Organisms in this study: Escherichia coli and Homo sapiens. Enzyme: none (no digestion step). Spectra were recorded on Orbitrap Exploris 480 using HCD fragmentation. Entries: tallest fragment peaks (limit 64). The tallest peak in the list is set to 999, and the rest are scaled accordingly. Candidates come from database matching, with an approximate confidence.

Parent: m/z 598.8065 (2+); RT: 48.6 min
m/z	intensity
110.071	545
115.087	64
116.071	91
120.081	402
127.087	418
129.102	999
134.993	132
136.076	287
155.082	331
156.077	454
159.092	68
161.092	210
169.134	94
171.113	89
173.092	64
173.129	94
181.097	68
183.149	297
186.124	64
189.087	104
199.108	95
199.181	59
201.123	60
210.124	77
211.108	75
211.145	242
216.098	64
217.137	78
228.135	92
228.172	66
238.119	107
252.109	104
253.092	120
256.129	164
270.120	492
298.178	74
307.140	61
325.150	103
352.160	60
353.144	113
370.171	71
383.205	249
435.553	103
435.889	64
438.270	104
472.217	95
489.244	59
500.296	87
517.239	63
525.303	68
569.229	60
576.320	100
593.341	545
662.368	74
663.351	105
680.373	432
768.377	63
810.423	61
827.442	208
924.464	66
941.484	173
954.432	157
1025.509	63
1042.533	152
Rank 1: GPTNFSPIINH
Confidence: 99%
Modified residues: none; Chemical formula: C54H81N15O16; Mass error: -0.1 ppm; Matched intensity: 65%; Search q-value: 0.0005; Neutral mass: 1195.598 Da
Annotated peaks:
mz,ion
156.077,y1
270.120,y2
383.205,y3
593.341,y5
680.373,y6
827.442,y7
941.484,y8
1042.533,y9
155.082,b2
256.129,b3
370.171,b4
517.239,b5
252.109,y2-H2O
253.092,y2-NH3
576.320,y5-NH3
662.368,y6-H2O
663.351,y6-NH3
924.464,y8-NH3
1025.509,y9-NH3
238.119,b3-H2O
352.160,b4-H2O
353.144,b4-NH3
127.087,a2
228.135,a3
489.244,a5
171.113,internal PT-CO
181.097,internal PT-H2O
183.149,internal PI-CO
199.108,internal PT
211.145,internal PI
216.098,internal TN
298.178,internal SPI
438.270,internal PIIN
110.071,H immonium
120.081,F immonium